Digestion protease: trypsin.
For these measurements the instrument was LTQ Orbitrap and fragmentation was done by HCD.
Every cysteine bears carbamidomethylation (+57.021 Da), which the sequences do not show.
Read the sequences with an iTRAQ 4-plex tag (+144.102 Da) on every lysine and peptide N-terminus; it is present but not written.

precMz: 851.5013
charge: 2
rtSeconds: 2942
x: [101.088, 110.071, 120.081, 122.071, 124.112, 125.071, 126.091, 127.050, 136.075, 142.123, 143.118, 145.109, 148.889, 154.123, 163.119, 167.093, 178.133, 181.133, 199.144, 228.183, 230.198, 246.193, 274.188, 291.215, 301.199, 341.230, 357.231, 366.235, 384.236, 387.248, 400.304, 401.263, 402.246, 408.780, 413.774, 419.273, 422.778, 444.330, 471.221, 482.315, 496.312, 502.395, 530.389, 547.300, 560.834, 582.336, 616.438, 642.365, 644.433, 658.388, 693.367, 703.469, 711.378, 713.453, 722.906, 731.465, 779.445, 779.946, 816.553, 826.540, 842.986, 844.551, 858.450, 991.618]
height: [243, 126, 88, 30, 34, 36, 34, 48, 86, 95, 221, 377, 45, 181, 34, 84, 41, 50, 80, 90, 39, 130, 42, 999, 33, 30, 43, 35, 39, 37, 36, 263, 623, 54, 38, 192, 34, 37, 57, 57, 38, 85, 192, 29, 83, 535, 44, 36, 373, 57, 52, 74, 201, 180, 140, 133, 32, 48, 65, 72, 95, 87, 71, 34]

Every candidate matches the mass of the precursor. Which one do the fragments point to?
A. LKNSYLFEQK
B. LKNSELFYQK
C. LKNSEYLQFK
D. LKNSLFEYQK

The answer is D. Totals of matched b and y ions: 7 for A, 9 for B, 5 for C and 15 for D.

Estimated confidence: 99%
Assignments: imm. F 120.081, imm. Y 136.075, cleaved tag 145.109, a1 230.198, y1-17 274.188, y1 291.215, internal KN 387.248, y2-18 401.263, y2-17 402.246, b5-18^2 413.774, y2 419.273, b5^2 422.778, b6^2 496.312, a2 502.395, b2 530.389, b7^2 560.834, y3 582.336, a3 616.438, b8^2 642.365, b3 644.433, y4-18 693.367, a4 703.469, y4 711.378, b4-18 713.453, y9^2 722.906, b4 731.465, a5 816.553, b5-18 826.540, precursor-17^2 842.986, b5 844.551, y5 858.450, b6 991.618